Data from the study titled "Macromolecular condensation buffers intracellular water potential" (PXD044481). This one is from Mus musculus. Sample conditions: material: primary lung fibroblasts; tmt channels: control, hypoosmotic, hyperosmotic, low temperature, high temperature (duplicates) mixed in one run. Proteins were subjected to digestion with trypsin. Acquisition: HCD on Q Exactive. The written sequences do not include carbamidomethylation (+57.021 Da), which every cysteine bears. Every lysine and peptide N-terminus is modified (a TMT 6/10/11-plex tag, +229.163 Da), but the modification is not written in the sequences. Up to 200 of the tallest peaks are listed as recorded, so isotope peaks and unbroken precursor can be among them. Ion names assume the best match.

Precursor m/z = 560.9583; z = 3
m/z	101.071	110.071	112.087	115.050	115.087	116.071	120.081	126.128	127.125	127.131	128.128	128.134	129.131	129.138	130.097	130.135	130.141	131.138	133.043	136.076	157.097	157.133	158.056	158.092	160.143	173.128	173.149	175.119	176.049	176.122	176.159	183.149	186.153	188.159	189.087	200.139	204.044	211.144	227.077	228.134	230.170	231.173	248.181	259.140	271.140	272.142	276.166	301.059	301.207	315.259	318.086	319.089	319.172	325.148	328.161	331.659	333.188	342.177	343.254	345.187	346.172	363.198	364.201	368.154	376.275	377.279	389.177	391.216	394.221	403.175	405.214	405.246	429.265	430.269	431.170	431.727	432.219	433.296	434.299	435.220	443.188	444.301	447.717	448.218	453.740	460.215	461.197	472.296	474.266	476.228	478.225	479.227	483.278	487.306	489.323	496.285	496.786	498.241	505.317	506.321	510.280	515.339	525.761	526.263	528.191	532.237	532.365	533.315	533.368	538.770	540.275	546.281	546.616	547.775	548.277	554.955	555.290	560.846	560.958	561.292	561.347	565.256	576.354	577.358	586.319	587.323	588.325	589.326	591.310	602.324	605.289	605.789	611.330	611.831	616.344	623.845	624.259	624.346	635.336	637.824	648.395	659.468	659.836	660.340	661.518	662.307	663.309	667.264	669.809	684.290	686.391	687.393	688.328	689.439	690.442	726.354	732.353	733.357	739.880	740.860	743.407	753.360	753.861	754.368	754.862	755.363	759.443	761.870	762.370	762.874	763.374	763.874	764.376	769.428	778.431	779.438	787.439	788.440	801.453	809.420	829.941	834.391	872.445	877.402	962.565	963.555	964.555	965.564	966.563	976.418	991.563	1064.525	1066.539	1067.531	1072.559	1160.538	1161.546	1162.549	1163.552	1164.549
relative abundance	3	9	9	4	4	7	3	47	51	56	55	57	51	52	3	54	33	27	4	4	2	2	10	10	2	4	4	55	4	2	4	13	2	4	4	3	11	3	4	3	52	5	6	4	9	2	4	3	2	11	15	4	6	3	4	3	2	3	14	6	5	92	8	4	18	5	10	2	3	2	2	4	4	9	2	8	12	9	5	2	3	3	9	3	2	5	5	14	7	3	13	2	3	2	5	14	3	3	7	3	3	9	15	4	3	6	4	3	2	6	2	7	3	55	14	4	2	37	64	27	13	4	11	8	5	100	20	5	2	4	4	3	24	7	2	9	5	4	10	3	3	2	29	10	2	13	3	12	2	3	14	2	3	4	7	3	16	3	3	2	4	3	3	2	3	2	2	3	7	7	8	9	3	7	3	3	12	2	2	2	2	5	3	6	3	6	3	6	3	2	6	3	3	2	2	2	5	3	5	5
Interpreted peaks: none
Top hit: unidentified
Neutral mass: 1679.853 Da